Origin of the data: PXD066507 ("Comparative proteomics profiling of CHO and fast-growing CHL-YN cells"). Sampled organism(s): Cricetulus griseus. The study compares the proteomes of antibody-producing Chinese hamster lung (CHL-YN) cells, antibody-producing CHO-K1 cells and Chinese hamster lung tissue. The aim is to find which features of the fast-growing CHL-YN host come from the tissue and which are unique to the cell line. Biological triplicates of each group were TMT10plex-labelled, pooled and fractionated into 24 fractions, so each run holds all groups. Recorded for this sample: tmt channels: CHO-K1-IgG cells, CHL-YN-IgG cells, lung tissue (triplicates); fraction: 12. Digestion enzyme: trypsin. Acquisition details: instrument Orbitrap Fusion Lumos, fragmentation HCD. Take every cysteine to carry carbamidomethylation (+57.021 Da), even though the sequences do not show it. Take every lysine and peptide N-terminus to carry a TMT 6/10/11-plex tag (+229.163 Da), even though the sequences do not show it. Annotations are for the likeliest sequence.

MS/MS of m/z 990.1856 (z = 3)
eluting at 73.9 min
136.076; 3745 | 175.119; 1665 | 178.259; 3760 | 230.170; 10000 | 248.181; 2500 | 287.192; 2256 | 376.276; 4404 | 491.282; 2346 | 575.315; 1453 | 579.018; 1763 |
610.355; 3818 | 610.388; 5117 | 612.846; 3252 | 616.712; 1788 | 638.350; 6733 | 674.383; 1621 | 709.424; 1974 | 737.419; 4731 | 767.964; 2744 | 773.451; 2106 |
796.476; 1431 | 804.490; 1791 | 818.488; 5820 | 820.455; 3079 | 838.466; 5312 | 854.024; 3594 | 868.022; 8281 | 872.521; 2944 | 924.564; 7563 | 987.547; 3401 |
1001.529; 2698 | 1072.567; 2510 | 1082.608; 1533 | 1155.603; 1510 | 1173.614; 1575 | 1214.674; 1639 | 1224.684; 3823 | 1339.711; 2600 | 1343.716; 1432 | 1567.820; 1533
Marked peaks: intact tag = 230.17 | b(4) = 638.35 | b(6) = 838.47 | y(3) = 610.39 | b(5) = 737.42 | y(1) = 376.28 | y(9) = 1224.68 | a(4) = 610.36 | Imm-Y = 136.08 | y(9)²⁺ = 612.85 | b(6)-H2O = 820.46 | b(7) = 1001.53 | y(10) = 1339.71 | b(8) = 1072.57 | b(3) = 491.28 | b(1) = 287.19 | a(5) = 709.42 | b(9) = 1173.61 | y(7) = 1082.61 | y(12) = 1567.82 | b(9)-H2O = 1155.60
ID: GFGFVTYATVEEVDAAMNARPHK
Confidence in the match: 0.99
Mods: only the fixed ones
Mass error: +1.0 ppm
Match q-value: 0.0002
Measured neutral mass: 2967.535 Da